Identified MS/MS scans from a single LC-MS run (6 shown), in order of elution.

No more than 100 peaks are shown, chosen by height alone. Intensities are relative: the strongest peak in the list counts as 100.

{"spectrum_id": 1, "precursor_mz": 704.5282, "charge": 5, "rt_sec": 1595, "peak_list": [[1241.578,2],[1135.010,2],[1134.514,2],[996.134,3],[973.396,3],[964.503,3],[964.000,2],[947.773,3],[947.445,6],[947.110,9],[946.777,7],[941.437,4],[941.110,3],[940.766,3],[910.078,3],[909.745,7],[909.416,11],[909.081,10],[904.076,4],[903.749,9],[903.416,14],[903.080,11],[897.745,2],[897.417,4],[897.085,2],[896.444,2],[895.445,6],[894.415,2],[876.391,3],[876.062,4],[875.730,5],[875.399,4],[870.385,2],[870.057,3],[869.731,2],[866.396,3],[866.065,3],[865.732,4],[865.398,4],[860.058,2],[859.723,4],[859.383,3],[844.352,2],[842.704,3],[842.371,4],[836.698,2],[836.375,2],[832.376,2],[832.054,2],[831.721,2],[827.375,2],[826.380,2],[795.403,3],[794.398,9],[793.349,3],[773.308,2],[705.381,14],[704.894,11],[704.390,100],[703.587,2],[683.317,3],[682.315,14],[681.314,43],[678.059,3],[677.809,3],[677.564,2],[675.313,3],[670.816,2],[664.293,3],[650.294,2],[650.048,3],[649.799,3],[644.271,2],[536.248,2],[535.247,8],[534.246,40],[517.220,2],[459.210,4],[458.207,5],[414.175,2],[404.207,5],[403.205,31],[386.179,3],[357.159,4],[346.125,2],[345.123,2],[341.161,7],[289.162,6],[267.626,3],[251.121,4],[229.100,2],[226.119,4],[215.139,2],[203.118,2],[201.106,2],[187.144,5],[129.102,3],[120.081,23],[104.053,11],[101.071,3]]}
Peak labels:
mz,ion
101.071,imm Q
104.053,imm M
120.081,imm F
187.144,internal TL-CO
201.106,a2
215.139,internal TL
226.119,internal PQ
229.100,b2
267.626,y5^2
289.162,y3
341.161,y6^2
357.159,b3
386.179,y4-NH3
403.205,y4
404.207,y4 iso1
458.207,b4
517.220,y5-NH3
534.246,y5
535.247,y5 iso1
536.248,y5 iso2
644.271,b6
664.293,y6-NH3
681.314,y6
682.315,y6 iso1
683.317,y6 iso2
773.308,b7
793.349,b15^2
794.398,y7
795.403,y7 iso1
842.371,b23^3
842.704,b23^3 iso1
844.352,b8
875.399,b24^3
875.730,b24^3 iso1
876.062,b24^3 iso2
876.391,b24^3 iso3
895.445,y8
896.444,y8 iso1
909.081,b25^3
909.416,b25^3 iso1
909.745,b25^3 iso2
910.078,b25^3 iso3
946.777,b26^3
947.110,b26^3 iso1
947.445,b26^3 iso2
947.773,b26^3 iso3
973.396,b9
Proposed peptides:
* MPQTGEEAESPQKGDSWQHKGDTVTLFMNGGR	0.99
Backbone bonds with an ion: 15 of 31 | Protein's organism: Akkermansia muciniphila | Order taken from the database: M1-P2, G5-E6, S10-D15, S16-T23, G30-R32

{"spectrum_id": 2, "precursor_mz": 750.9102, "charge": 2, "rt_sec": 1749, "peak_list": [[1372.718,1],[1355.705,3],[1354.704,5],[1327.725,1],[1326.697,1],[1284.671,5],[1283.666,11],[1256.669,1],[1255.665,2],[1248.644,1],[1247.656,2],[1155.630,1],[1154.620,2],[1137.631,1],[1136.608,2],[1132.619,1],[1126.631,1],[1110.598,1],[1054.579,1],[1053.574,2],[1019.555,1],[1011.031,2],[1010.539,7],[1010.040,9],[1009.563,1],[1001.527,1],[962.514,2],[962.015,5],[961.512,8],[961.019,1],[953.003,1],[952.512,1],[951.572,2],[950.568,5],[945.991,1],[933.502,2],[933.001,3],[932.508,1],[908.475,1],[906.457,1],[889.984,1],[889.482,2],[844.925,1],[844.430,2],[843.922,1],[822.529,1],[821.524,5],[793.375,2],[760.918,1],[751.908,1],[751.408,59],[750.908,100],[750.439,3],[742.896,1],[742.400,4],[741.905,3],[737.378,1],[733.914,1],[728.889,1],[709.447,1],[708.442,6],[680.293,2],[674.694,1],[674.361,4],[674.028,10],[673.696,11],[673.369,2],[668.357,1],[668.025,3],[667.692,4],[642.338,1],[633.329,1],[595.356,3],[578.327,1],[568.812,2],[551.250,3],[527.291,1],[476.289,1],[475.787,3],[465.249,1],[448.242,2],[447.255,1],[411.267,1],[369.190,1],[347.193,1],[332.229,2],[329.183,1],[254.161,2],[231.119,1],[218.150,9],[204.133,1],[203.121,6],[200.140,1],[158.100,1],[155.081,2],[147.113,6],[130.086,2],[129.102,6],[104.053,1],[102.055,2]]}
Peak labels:
mz,ion
102.055,imm E
129.102,y1-H2O
130.086,y1-NH3
147.113,y1
200.140,y2-H2O
218.150,y2
254.161,b2
329.183,y3-H2O
347.193,y3
369.190,b3
411.267,b7^2
448.242,y4
465.249,b4-NH3
475.787,b8^2
476.289,b8^2 iso1
527.291,b9^2
551.250,y5
568.812,b10-H2O^2
578.327,b5-NH3
595.356,b5
633.329,b11-H2O^2
642.338,b11^2
680.293,y6
708.442,b6
709.447,b6 iso1
741.905,precursor-H2O^2
742.400,precursor-NH3^2
742.896,precursor-NH3^2 iso1
750.908,precursor^2
751.408,precursor^2 iso1
751.908,precursor^2 iso2
793.375,y7
821.524,b7
822.529,b7 iso1
906.457,y8
950.568,b8
951.572,b8 iso1
1001.527,y9-H2O
1019.555,y9
1053.574,b9
1054.579,b9 iso1
1126.631,a10
1132.619,y10
1136.608,b10-H2O
1154.620,b10
1155.630,b10 iso1
1247.656,y11
1255.665,a11
1256.669,a11 iso1
1283.666,b11
1284.671,b11 iso1
1354.704,b12
1355.705,b12 iso1
Proposed peptides:
* PRDIIILECTEAK	0.99
Backbone bonds with an ion: 11 of 12 | Protein's organism: Akkermansia muciniphila | Order taken from the database: P1-R2

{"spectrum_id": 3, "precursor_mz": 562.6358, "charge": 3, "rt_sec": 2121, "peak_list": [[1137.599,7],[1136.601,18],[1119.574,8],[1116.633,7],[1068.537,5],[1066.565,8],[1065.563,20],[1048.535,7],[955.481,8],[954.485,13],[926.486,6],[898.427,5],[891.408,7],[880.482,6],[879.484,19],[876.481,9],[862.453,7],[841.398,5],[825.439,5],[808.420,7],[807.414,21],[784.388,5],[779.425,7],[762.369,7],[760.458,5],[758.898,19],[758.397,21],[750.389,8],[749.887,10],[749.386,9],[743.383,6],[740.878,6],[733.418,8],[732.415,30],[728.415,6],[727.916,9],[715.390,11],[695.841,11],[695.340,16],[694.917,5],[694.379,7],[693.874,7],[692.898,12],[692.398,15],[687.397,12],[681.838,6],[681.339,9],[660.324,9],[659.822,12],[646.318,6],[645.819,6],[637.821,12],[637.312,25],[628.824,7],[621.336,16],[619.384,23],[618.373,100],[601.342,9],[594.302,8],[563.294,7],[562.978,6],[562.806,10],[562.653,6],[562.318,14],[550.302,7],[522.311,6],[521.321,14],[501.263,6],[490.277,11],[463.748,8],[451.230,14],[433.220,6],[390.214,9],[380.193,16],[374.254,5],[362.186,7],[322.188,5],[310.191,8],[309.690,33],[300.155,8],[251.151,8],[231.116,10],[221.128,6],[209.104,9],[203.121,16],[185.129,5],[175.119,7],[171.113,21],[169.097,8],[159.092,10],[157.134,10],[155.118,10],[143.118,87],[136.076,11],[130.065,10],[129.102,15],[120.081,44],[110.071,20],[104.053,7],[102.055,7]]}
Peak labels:
mz,ion
102.055,imm E
110.071,imm H
120.081,imm F
129.102,y1-H2O
143.118,a2
159.092,imm W
171.113,b2
209.104,internal HA
251.151,internal LH
300.155,b3
309.690,y5^2
310.191,y5^2 iso1
322.188,internal LHA
374.254,y3
380.193,internal ELH
451.230,internal ELHA
521.321,y4
550.302,b5
601.342,y5-NH3
618.373,y5
621.336,b6
628.824,y10-NH3^2
693.874,y11^2
694.379,y11^2 iso1
715.390,y6-NH3
732.415,y6
733.418,y6 iso1
749.386,y12-H2O^2
749.887,y12-NH3^2
750.389,y12-NH3^2 iso1
758.397,y12^2
758.898,y12^2 iso1
779.425,a7
807.414,b7
808.420,b7 iso1
862.453,y7-NH3
879.484,y7
880.482,y7 iso1
926.486,a8
954.485,b8
955.481,b8 iso1
1048.535,y8-NH3
1065.563,y8
1066.565,y8 iso1
1119.574,y9-NH3
1136.601,y9
1137.599,y9 iso1
Proposed peptides:
* GIELHAWFNPFRAK	0.99
Backbone bonds with an ion: 9 of 13 | Protein's organism: Akkermansia muciniphila | Order taken from the database: G1-I2, L4-H5, R12-K14

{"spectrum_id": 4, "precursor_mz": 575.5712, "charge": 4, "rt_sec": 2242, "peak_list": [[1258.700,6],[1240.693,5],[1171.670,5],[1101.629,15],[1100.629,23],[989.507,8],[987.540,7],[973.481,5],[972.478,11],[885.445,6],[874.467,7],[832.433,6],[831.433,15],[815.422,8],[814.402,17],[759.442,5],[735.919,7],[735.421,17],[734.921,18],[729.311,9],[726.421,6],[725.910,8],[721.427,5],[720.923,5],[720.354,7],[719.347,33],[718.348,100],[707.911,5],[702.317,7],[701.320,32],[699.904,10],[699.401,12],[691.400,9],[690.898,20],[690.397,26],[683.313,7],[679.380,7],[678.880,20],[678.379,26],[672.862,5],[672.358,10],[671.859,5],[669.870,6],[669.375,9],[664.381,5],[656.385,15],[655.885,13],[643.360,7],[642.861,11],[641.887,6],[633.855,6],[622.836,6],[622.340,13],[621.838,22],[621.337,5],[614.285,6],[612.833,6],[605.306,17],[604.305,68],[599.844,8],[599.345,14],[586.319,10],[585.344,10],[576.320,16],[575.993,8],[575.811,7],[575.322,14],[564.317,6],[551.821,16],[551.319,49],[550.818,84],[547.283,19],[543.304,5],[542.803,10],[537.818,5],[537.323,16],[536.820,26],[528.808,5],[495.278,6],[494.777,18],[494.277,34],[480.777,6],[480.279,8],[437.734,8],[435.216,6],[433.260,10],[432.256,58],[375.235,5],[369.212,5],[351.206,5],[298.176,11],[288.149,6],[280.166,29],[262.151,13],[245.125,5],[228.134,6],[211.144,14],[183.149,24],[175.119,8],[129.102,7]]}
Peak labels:
mz,ion
175.119,y1
183.149,internal IP-CO
211.144,internal IP
228.134,internal LN
245.125,y2-NH3
262.151,y2
280.166,internal PIS-H2O
288.149,b2
298.176,internal PIS
369.212,internal PISA
375.235,y3
432.256,y4
433.260,y4 iso1
435.216,b3
437.734,b7^2
494.277,b8^2
494.777,b8^2 iso1
495.278,b8^2 iso2
547.283,y5
550.818,b9^2
551.319,b9^2 iso1
551.821,b9^2 iso2
599.345,b10^2
599.844,b10^2 iso1
604.305,y6
605.306,y6 iso1
655.885,b11^2
656.385,b11^2 iso1
690.397,b12-H2O^2
690.898,b12-H2O^2 iso1
691.400,b12-H2O^2 iso2
699.401,b12^2
699.904,b12^2 iso1
701.320,y7-NH3
702.317,y7-NH3 iso1
718.348,y7
719.347,y7 iso1
720.354,y7 iso2
725.910,b13-H2O^2
734.921,b13^2
735.421,b13^2 iso1
735.919,b13^2 iso2
759.442,b6
814.402,y8-NH3
831.433,y8
832.433,y8 iso1
874.467,b7
885.445,y9-NH3
972.478,y10-NH3
973.481,y10-NH3 iso1
987.540,b8
989.507,y10
1100.629,b9
1101.629,b9 iso1
Proposed peptides:
* MRFPKVDIIPISALNGDGISR	0.99
Backbone bonds with an ion: 17 of 20 | Protein's organism: Akkermansia muciniphila | Order taken from the database: M1-R2, P4-V6

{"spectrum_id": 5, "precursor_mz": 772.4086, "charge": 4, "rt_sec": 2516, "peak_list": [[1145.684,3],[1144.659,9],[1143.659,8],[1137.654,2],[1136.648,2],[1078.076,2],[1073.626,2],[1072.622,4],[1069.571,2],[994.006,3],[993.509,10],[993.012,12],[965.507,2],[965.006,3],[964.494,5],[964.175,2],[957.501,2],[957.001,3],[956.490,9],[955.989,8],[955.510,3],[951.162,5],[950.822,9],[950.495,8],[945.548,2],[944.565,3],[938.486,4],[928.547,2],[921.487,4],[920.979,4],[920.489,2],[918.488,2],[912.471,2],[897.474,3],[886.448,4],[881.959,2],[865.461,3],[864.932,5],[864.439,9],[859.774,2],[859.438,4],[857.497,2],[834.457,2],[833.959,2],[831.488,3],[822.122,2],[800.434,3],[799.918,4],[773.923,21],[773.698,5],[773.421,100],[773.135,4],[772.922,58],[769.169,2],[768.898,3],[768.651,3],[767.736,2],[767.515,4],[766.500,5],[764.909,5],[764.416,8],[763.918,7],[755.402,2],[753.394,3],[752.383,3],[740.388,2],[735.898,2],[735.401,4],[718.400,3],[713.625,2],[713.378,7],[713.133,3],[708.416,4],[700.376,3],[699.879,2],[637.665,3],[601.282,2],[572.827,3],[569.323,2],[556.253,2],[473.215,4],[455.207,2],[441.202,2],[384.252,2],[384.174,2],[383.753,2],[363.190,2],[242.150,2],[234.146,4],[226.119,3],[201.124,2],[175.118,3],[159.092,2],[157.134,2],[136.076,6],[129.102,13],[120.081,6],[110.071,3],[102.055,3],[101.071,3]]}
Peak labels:
mz,ion
101.071,imm Q
102.055,imm E
120.081,imm F
129.102,y1-H2O
157.134,a2
383.753,y7^2
735.401,y14^2
735.898,y14^2 iso1
740.388,b7
766.500,y7
918.488,b9-H2O
1136.648,y11
1137.654,y11 iso1
Proposed peptides:
* ALPESELPVLQPDLDDFAPTGDPRGPLVK	0.90
Backbone bonds with an ion: 4 of 28 | Protein's organism: Akkermansia muciniphila | Order taken from the database: A1-L7, P8-D15, D16-A18, P19-D22, P23-K29

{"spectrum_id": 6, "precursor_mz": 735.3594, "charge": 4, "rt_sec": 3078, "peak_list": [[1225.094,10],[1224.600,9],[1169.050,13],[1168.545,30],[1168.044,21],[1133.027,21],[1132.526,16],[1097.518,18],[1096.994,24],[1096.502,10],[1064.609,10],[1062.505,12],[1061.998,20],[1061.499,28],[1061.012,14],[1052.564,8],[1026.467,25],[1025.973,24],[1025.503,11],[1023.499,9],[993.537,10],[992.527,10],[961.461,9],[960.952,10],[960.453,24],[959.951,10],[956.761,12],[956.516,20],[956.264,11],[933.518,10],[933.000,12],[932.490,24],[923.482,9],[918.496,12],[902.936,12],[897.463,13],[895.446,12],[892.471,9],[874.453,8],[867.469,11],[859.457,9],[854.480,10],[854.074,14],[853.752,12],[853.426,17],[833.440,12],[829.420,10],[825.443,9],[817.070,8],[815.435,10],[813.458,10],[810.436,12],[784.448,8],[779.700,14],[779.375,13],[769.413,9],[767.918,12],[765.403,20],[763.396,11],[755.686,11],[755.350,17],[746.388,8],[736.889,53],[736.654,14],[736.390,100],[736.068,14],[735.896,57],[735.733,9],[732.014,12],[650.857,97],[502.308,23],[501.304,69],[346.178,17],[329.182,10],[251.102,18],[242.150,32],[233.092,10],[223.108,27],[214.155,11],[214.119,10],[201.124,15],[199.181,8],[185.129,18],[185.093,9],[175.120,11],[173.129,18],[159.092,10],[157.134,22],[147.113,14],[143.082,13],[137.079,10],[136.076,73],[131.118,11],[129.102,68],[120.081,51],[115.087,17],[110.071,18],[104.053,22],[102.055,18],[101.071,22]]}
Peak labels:
mz,ion
101.071,imm Q
102.055,imm E
104.053,imm M
120.081,imm F
129.102,y1-H2O
136.076,imm Y
137.079,imm Y iso1
147.113,y1
214.119,internal AAA
223.108,a2
233.092,b2-H2O
242.150,y5-H2O^2
251.102,b2
329.182,internal SLQ
346.178,b3-H2O
501.304,y5
502.308,y5 iso1
763.396,y7
959.951,y16^2
1023.499,y9
1096.502,y19^2
1096.994,y19^2 iso1
Proposed peptides:
* YSLQLAAAAMDFFKDDKEMFDPASVK	0.90
Backbone bonds with an ion: 7 of 25 | Protein's organism: Akkermansia muciniphila | Order taken from the database: Y1-S2, L3-A7, A8-M10, D11-K17, E18-M19, F20-D21, P22-V25

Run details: Sample from Akkermansia muciniphila ATCC BAA-835. Digested with trypsin. MS2 spectra: HCD, acquired on Orbitrap Exploris 480.